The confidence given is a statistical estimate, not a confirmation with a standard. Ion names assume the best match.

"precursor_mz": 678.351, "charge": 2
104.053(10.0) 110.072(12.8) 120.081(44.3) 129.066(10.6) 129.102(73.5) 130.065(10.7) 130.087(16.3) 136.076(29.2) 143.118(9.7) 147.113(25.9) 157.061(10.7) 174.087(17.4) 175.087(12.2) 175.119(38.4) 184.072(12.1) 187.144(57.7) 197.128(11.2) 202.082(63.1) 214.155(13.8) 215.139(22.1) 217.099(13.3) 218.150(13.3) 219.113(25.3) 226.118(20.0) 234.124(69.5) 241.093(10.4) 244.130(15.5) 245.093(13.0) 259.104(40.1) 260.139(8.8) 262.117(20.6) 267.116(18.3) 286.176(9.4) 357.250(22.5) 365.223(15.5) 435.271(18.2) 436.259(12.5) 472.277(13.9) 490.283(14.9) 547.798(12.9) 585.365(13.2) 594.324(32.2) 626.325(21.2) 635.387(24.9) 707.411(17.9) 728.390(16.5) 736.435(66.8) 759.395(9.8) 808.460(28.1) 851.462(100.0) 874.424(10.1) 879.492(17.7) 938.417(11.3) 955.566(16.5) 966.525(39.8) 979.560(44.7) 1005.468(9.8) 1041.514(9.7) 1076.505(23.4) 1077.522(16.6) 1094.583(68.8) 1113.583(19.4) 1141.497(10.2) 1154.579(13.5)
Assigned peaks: {"175.12": "y1+ +R", "435.27": "y3+ +FI", "635.39": "y5+ +SI", "736.44": "y6+ +T", "851.46": "y7+ +D", "979.56": "y8+ +K", "490.28": "y8++", "1094.58": "y9+ +D", "547.80": "y9++", "262.12": "b2+ +NF", "245.09": "b2-NH3+", "234.12": "a2+", "120.08": "imm. F"}
Best candidate: NFDKDTSIFIR
P(correct): 99%
PTMs: none; Molecular formula: C61H94N16O19; Calculated monoisotopic mass: 1354.6881 Da; Share of listed intensity explained: 35%; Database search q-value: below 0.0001; Species: Helicobacter cinaedi; Neutral mass: 1354.687 Da; Order not shown by the fragments: N1-F2, S7-I8, F9-I10

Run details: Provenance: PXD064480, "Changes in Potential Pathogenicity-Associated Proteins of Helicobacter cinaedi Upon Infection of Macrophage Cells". organism=Helicobacter cinaedi CCUG 18818 = ATCC BAA-847. Conditions of this sample: strain: ATCC BAA-847. Cleaved with trypsin. Run on Q Exactive HF.